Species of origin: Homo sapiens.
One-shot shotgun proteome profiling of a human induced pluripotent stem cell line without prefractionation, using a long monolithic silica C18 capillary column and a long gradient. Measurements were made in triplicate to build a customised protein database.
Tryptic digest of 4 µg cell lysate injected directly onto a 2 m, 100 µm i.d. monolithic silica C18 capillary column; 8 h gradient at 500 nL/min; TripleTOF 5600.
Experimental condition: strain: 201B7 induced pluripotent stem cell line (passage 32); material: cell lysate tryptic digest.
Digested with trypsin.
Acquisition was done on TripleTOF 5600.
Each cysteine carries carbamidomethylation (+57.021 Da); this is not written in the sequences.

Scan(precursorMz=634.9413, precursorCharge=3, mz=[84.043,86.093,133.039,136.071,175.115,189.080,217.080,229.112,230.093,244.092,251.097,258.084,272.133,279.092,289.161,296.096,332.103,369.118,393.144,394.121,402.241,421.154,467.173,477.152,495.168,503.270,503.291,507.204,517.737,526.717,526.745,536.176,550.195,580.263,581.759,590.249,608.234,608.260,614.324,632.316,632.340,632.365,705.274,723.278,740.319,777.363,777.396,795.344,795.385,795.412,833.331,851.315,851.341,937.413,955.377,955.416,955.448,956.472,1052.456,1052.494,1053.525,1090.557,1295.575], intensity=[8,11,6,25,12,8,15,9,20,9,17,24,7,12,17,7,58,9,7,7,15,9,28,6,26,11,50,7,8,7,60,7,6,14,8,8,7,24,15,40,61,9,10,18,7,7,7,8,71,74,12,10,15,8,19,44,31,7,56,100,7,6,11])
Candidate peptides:
  TDDYLDQPCYETINR (very high)
Mods: only the fixed ones
Matched intensity: 62%
Bonds covered: 12 of 14
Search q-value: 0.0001
Protein match: Rab GDP dissociation inhibitor beta (GDI2, P50395)
Order not fixed by the main ion series: T1-D2, N14-R15
Peak identities: {"y8": 1052.494, "y6": 795.412, "y5": 632.340, "y8 2+": 526.745, "b3": 332.103, "y4": 503.291, "y7": 955.416, "a4": 467.173, "b4": 495.168, "b5": 608.260, "b6": 723.278, "y2": 289.161, "b2": 217.080, "y3": 402.241, "b7": 851.341, "y5-H2O": 614.324, "a5": 580.263, "b7-H2O": 833.331, "y10": 1295.575, "b6-H2O": 705.274, "DQ internal": 244.092, "PCY internal": 421.154, "y8-H2O 2+": 517.737, "y9-H2O 2+": 581.759, "y7-H2O": 937.413, "immonium E-H2O": 84.043, "b5-H2O": 590.249, "DDYL internal": 507.204, "y12-H2O 2+": 777.363, "y6-H2O": 777.396, "DDY internal": 394.121, "y2-NH3": 272.133, "PCYE internal": 550.195, "b4-H2O": 477.152}